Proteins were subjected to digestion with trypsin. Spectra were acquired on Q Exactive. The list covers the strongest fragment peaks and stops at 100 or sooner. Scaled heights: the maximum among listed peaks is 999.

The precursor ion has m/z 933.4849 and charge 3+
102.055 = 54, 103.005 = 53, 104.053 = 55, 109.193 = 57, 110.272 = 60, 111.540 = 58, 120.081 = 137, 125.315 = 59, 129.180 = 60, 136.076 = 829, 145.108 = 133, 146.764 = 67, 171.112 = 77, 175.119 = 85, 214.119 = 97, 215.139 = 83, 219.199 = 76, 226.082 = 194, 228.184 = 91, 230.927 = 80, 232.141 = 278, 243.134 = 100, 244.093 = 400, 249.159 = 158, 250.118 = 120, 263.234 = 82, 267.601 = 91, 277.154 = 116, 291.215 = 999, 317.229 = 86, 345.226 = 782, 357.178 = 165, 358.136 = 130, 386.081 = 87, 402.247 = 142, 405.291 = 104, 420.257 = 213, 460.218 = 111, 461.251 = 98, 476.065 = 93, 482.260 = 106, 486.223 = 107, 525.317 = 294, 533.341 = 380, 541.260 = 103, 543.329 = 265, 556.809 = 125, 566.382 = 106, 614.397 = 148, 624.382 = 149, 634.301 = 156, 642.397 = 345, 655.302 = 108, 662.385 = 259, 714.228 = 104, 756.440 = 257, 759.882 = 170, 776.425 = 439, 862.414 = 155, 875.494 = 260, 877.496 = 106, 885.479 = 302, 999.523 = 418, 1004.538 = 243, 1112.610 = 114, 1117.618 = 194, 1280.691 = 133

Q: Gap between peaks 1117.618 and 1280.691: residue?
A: The separation is 163.073, consistent with tyrosine (Y) at residue mass 163.063.

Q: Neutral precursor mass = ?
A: 2797.433 Da, calculated as (m/z − 1.00728) × 3.

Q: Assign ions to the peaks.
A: 291.22 y1, 136.08 imm(Y), 345.23 b2, 776.43 y5, 999.52 b8, 244.09 int. NE, 533.34 y3, 642.40 b5, 885.48 b7, 525.32 b4-H2O, 232.14 b1, 543.33 b4, 875.49 y6, 662.39 y4, 756.44 b6, 1004.54 y7, 420.26 y2, 1117.62 y8, 226.08 int. NE-H2O, 357.18 int. ENL, 249.16 int. YL-CO, 624.38 b5-H2O, 614.40 a5, 402.25 y2-H2O, 145.11 cleaved tag, 1280.69 y9, 358.14 int. NEN, 277.15 int. YL, 1112.61 b9, 655.30 int. PTVNEN, 486.22 int. ENLE, 541.26 int. PTVNE, 243.13 int. LE, 214.12 int. VN, 317.23 a2, 215.14 int. LE-CO, 102.06 imm(E)

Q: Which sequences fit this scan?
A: [iTRAQ4plex]-SIPTVNENLENYYLEVNELEK[iTRAQ4plex] (confidence 0.99)

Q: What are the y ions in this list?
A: y1, y2, y3, y4, y5, y6, y7, y8 and y9.

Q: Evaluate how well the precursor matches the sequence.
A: That is an error of +2.3 ppm, since the calculated m/z is 933.4828.

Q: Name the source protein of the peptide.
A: Lumican (Lum, P51885), residues 268 to 288.

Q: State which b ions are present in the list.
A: b1, b2, b4, b5, b6, b7, b8 and b9.